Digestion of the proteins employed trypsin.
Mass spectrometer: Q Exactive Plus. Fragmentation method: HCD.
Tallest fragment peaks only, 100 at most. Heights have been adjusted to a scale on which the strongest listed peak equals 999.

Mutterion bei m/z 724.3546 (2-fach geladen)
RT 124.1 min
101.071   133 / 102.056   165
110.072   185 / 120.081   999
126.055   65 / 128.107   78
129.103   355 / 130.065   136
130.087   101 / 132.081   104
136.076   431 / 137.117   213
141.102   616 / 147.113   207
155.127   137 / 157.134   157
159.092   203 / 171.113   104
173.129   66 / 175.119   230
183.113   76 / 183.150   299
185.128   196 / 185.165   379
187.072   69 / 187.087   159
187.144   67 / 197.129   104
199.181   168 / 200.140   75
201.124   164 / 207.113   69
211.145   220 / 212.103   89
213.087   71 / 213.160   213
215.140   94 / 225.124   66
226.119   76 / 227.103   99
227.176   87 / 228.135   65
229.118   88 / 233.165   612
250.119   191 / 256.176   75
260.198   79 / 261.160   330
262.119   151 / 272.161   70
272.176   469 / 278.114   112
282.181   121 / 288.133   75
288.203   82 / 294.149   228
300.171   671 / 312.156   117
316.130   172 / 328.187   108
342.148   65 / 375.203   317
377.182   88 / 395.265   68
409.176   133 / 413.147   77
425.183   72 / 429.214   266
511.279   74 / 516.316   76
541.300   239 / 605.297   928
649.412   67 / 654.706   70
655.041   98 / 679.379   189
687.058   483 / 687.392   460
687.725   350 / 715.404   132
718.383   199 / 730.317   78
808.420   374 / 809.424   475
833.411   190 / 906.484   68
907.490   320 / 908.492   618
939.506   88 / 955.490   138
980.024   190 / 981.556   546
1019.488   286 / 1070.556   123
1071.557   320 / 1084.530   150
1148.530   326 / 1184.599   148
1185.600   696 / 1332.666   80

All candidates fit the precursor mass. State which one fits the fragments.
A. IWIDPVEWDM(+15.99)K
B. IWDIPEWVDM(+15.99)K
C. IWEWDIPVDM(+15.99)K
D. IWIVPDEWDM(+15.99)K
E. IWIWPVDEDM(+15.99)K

Chosen: C (IWEWDIPVDM(+15.99)K).

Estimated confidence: secure, 99%
Ion assignments:
  102.056 imm. E
  129.103 y1-H2O
  130.087 y1-NH3
  147.113 y1
  159.092 imm. W
  272.176 a2
  294.149 y2
  300.171 b2
  312.156 internal PVD
  409.176 y3
  429.214 b3
  541.300 y5-CH4SO
  605.297 y5
  718.383 y6
  730.317 b5
  833.411 y7
  955.490 y8-CH4SO
  1019.488 y8
  1084.530 y9-CH4SO
  1148.530 y9
Further peaks fit a co-eluting peptide: LFNYVEYEVLR/2 at m/z 722.88, with y1 175.119, b2 261.160, y2 288.203, b3 375.203, y4 516.316, y5 679.379, y6 808.420, y7 907.490, y8 1070.556, y9 1184.599